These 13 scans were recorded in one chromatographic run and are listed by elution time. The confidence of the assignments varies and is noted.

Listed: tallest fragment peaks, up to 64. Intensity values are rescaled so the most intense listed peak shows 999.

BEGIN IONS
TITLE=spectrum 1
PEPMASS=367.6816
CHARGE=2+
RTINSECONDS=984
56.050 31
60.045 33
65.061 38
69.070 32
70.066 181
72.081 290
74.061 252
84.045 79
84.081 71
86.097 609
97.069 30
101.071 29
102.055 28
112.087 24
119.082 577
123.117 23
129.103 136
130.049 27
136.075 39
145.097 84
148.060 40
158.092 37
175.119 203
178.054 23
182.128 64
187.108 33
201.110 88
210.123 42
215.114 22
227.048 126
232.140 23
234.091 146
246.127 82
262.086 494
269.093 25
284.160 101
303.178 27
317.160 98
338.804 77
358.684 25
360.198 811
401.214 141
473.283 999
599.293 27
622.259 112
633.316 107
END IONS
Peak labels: 74.061 is a_1, 86.097 is imm L/I, 112.087 is imm R-NH3, 158.092 is y_1-NH3, 175.119 is y_1, 215.114 is y_2-NH3, 232.140 is y_2, 234.091 is a_2, 262.086 is b_2, 303.178 is y_3, 317.160 is y_6^2, 360.198 is y_4, 473.283 is y_5, 633.316 is y_6
Interpretation: TC[+57.0215]IGAGR 99%
Monoisotopic mass: 733.3541 Da

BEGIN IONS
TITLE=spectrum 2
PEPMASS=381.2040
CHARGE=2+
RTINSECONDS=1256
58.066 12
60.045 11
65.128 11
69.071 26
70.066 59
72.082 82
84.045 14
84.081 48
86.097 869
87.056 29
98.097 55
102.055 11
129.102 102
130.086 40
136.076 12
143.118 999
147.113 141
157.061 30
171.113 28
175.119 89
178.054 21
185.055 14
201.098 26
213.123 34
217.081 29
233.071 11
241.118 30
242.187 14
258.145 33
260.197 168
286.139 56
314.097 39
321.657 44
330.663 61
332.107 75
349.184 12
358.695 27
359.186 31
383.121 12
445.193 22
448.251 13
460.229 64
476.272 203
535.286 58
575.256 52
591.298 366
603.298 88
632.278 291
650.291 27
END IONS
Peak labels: 60.045 is imm S, 84.045 is imm E-H2O, 84.081 is imm K-NH3, 86.097 is imm L/I, 102.055 is imm E, 129.102 is y_1-H2O, 130.086 is y_1-NH3, 143.118 is a_2, 147.113 is y_1, 171.113 is b_2, 242.187 is y_2-H2O, 258.145 is b_3, 260.197 is y_2, 314.097 is internal SDE-H2O, 332.107 is internal SDE, 445.193 is internal ISDE, 591.298 is y_5
Interpretation: GISDELK 70% or GIDTVEK 15%

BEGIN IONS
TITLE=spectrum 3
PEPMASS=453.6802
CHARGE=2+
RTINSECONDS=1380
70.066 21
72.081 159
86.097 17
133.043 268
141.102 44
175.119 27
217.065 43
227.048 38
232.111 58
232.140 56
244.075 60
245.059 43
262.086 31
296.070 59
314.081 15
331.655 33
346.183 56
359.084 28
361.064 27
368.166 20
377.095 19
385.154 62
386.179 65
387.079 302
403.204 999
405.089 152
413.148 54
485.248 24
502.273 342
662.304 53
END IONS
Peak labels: 72.081 is imm V, 133.043 is imm C(cam), 175.119 is y_1, 217.065 is a_2, 227.048 is b_2-H2O, 232.140 is y_2, 244.075 is internal TC[+57.0215]-H2O, 245.059 is b_2, 262.086 is internal TC[+57.0215], 331.655 is y_6^2, 346.183 is y_3, 377.095 is a_3, 386.179 is y_4-NH3, 387.079 is b_3-H2O, 403.204 is y_4, 405.089 is b_3, 485.248 is y_5-NH3, 502.273 is y_5, 662.304 is y_6
Interpretation: C[+39.9949]TC[+57.0215]VGNGR 75%

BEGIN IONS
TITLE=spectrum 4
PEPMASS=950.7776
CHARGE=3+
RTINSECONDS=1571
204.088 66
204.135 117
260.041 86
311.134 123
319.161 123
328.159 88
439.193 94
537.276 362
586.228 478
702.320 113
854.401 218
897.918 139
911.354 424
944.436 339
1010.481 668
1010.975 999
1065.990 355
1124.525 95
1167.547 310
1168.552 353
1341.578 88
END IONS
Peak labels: 204.135 is y_2, 311.134 is b_3-NH3, 319.161 is y_3, 328.159 is b_3, 439.193 is b_4-NH3, 586.228 is b_5-NH3, 702.320 is b_6, 854.401 is y_16^2, 897.918 is y_17^2, 911.354 is y_8, 944.436 is parent-H2O^3, 1010.481 is y_19^2, 1010.975 is y_19^2+i, 1065.990 is y_20-NH3^2, 1124.525 is b_10-H2O, 1341.578 is y_12
Interpretation: QAQQM[+15.9949]VQPQSPVAVSQSKPGC[+57.0215]YDN[+0.9840]GK picked at isotope +1 85%
Monoisotopic mass: 2848.3120 Da

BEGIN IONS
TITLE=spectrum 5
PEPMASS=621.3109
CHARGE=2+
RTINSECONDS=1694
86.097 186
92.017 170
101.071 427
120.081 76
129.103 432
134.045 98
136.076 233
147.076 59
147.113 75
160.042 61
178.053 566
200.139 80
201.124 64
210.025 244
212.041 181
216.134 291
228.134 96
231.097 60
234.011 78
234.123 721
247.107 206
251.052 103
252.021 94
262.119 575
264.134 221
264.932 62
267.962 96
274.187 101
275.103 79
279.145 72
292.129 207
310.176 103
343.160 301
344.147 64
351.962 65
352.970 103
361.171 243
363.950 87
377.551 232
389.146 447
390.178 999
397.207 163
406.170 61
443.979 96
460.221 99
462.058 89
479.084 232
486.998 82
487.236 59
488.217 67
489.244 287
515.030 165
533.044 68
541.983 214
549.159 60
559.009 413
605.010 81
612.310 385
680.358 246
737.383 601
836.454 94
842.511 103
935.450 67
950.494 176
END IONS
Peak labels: 101.071 is a_1, 136.076 is imm Y, 264.134 is a_2, 275.103 is b_2-NH3, 292.129 is b_2, 310.176 is y_2, 389.146 is b_3-NH3, 397.207 is y_3, 406.170 is b_3, 488.217 is b_4-NH3, 612.310 is parent-H2O^2, 680.358 is y_6, 737.383 is y_7, 836.454 is y_8, 950.494 is y_9
Interpretation: QYNVGPSVSKY 99%
Monoisotopic mass: 1240.6088 Da

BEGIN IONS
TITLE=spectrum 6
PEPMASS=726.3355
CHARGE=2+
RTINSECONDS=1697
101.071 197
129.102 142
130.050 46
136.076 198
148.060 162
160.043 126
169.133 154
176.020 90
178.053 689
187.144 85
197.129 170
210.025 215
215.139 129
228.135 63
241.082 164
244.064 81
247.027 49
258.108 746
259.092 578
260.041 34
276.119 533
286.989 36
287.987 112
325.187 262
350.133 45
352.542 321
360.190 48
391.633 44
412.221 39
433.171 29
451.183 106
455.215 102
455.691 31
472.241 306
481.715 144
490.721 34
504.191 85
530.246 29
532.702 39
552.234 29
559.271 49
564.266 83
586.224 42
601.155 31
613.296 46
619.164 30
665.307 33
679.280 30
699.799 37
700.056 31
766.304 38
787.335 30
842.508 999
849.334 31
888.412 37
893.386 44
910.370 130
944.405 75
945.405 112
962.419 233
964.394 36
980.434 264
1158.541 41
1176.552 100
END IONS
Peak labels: 101.071 is imm Q, 130.050 is y_1-H2O, 136.076 is imm Y, 148.060 is y_1, 187.144 is a_2, 197.129 is b_2-H2O, 215.139 is b_2, 228.135 is internal VQ, 258.108 is y_2-H2O, 259.092 is y_2-NH3, 276.119 is y_2, 325.187 is internal PVQ, 350.133 is internal YGE, 360.190 is b_3-H2O, 412.221 is internal SPVQ, 451.183 is internal TYGE, 455.215 is y_4-NH3, 472.241 is y_4, 559.271 is y_5, 564.266 is b_5, 665.307 is b_6, 888.412 is y_9, 962.419 is b_10-H2O, 980.434 is b_10, 1158.541 is b_12-H2O, 1176.552 is b_12
Interpretation: ITYGETGGNSPVQE 99%
Monoisotopic mass: 1450.6576 Da

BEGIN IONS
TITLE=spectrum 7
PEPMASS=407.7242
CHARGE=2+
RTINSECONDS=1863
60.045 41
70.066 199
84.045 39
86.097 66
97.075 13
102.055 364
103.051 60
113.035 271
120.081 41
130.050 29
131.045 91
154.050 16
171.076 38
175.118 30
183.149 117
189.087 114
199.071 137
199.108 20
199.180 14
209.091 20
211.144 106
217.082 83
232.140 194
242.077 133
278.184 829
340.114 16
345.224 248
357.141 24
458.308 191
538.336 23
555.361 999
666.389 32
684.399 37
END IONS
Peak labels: 60.045 is imm S, 70.066 is imm P, 84.045 is imm E-H2O, 86.097 is imm L/I, 102.055 is imm E, 103.051 is a_1, 131.045 is b_1, 175.118 is y_1, 183.149 is internal PL-CO, 211.144 is internal PL, 232.140 is y_2, 242.077 is b_2-H2O, 278.184 is y_5^2, 345.224 is y_3, 357.141 is b_3, 458.308 is y_4, 538.336 is y_5-NH3, 555.361 is y_5, 666.389 is y_6-H2O, 684.399 is y_6
Interpretation: [+43.0058]-SEPLIGR 90%
Monoisotopic mass: 813.4345 Da

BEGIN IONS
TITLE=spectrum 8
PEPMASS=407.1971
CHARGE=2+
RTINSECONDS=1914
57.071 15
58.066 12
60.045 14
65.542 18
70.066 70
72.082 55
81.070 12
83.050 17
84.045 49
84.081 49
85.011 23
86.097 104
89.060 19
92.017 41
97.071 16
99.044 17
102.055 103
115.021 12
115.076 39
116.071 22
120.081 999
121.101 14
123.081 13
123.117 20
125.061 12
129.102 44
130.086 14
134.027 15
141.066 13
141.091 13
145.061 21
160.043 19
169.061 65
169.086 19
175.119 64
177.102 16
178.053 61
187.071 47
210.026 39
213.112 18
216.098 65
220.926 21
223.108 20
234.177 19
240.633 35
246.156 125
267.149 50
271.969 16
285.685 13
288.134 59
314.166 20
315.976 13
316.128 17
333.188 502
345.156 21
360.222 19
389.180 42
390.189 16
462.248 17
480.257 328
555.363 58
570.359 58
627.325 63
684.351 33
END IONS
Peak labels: 60.045 is imm S, 84.045 is imm E-H2O, 102.055 is a_1, 120.081 is imm F, 169.061 is b_2-H2O, 175.119 is y_1, 187.071 is b_2, 240.633 is y_4^2, 246.156 is y_2, 314.166 is y_5^2, 316.128 is b_3-H2O, 333.188 is y_3, 462.248 is y_4-H2O, 480.257 is y_4, 627.325 is y_5, 684.351 is y_6
Interpretation: EGFFSAR 99%
Monoisotopic mass: 812.3817 Da

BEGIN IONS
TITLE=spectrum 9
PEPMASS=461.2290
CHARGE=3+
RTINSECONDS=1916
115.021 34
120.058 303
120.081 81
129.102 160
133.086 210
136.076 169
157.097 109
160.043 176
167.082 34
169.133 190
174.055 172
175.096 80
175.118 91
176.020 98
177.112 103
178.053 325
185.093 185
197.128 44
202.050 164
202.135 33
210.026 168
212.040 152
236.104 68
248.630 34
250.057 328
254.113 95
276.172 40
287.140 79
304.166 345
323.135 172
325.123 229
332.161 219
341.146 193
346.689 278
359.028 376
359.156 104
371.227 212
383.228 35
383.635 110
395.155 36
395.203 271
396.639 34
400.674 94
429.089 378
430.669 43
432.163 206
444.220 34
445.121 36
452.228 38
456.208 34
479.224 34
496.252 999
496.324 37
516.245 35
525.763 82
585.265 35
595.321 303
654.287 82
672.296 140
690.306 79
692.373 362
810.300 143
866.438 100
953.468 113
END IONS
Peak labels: 136.076 is imm Y, 175.118 is y_1, 248.630 is y_4^2, 304.166 is a_2, 332.161 is b_2, 346.689 is y_6^2, 359.156 is internal PSSS, 395.203 is y_3, 456.208 is internal PSSSP, 479.224 is y_4-NH3, 496.252 is y_4, 516.245 is b_4, 525.763 is y_10^2, 585.265 is b_5-H2O, 595.321 is y_5, 672.296 is b_6-H2O, 690.306 is b_6, 692.373 is y_6, 866.438 is y_8, 953.468 is y_9
Interpretation: W[+31.9898]LPSSSPVTGYR 90%
Monoisotopic mass: 1380.6674 Da

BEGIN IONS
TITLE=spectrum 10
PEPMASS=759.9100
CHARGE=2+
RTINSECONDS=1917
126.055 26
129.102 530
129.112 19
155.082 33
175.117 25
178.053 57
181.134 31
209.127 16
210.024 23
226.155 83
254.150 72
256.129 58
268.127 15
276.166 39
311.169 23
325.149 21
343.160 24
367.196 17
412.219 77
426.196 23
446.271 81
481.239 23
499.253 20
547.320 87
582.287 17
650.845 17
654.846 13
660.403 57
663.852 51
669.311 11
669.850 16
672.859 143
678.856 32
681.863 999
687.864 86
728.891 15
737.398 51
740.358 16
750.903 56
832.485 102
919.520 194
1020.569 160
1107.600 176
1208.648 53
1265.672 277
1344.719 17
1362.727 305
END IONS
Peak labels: 129.102 is a_1, 155.082 is internal PG, 175.117 is y_1, 226.155 is a_2, 254.150 is b_2, 256.129 is internal PGT, 276.166 is y_2, 311.169 is b_3, 343.160 is internal PGTS, 412.219 is b_4, 446.271 is y_4, 481.239 is b_5-H2O, 499.253 is b_5, 547.320 is y_5, 582.287 is b_6-H2O, 660.403 is y_6, 672.859 is y_14-H2O^2, 681.863 is y_14^2, 740.358 is b_8-H2O, 750.903 is parent-H2O^2, 832.485 is y_8, 919.520 is y_9, 1020.569 is y_10, 1107.600 is y_11, 1208.648 is y_12, 1265.672 is y_13, 1362.727 is y_14
Interpretation: [+57.0215]-VPGTSTSATLTGLTR 85%
Monoisotopic mass: 1517.8049 Da

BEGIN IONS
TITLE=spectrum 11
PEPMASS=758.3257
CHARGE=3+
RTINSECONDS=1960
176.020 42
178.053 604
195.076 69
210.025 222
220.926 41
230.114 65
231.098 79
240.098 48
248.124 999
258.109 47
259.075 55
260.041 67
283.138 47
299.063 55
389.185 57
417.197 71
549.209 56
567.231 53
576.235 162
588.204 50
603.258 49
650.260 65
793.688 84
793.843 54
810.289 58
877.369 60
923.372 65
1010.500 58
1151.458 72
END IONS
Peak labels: 230.114 is y_2-H2O, 231.098 is y_2-NH3, 240.098 is internal QE-H2O, 248.124 is y_2, 258.109 is internal QE, 259.075 is b_2-NH3, 389.185 is b_3, 549.209 is b_4, 650.260 is b_5, 810.289 is b_6, 923.372 is b_7, 1151.458 is b_10
Interpretation: QM[+15.9949]LC[+57.0215]TC[+57.0215]LGNGVSC[+57.0215]QETAVTQ 90%
Monoisotopic mass: 2271.9592 Da

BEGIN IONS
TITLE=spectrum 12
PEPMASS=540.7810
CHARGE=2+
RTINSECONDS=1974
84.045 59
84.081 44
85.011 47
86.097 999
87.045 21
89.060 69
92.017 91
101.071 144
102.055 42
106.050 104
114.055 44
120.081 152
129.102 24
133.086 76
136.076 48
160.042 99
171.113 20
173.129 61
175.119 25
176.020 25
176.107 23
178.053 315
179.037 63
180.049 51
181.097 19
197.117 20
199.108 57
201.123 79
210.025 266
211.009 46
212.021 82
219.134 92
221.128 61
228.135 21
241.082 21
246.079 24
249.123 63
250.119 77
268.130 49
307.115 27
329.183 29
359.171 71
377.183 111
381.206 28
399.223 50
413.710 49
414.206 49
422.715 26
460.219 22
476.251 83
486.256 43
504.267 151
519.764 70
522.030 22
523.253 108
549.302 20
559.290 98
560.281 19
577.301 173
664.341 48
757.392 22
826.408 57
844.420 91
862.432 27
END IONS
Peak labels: 84.045 is imm Q-NH3, 86.097 is imm L/I, 101.071 is imm Q, 106.050 is y_1, 120.081 is imm F, 171.113 is internal TP-CO, 181.097 is internal TP-H2O, 199.108 is internal TP, 201.123 is y_2-H2O, 219.134 is y_2, 221.128 is a_2, 228.135 is internal QV, 249.123 is b_2, 329.183 is internal TQV, 359.171 is b_3-H2O, 377.183 is b_3, 399.223 is internal VTPT, 476.251 is b_4, 486.256 is y_5-H2O, 504.267 is y_5, 549.302 is a_5, 559.290 is b_5-H2O, 577.301 is b_5, 757.392 is b_7-H2O, 844.420 is b_8-H2O, 862.432 is b_8
Interpretation: FTQVTPTSLS 99%
Monoisotopic mass: 1079.5499 Da

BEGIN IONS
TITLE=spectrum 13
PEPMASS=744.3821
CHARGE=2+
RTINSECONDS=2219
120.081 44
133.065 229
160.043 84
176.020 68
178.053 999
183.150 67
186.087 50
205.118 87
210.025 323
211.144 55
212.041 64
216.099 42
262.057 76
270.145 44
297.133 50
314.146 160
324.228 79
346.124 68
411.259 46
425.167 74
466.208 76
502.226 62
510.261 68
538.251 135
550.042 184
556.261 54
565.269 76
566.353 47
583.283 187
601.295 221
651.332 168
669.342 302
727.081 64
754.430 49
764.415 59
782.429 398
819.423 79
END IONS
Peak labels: 205.118 is y_2, 314.146 is internal GQQ, 324.228 is internal PLL, 346.124 is b_3, 411.259 is internal SPLL, 425.167 is b_4-H2O, 538.251 is b_5-H2O, 556.261 is b_5, 651.332 is b_6-H2O, 669.342 is b_6, 754.430 is a_7, 764.415 is b_7-H2O, 782.429 is b_7, 819.423 is y_8
Interpretation: EESPLLIGQQSTVS 90%
Monoisotopic mass: 1486.7515 Da

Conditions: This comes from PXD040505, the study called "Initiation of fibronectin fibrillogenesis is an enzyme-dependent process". Sample source (organism): Homo sapiens. The study asks whether fibronectin fibril formation starts with an enzyme-dependent step before force transmission, namely fibronectin oxidation by lysyl oxidase family members. Mass spectrometry was used to detect oxidation of lysine residues on fibronectin. The protease used was trypsin. Fragmentation was done with HCD.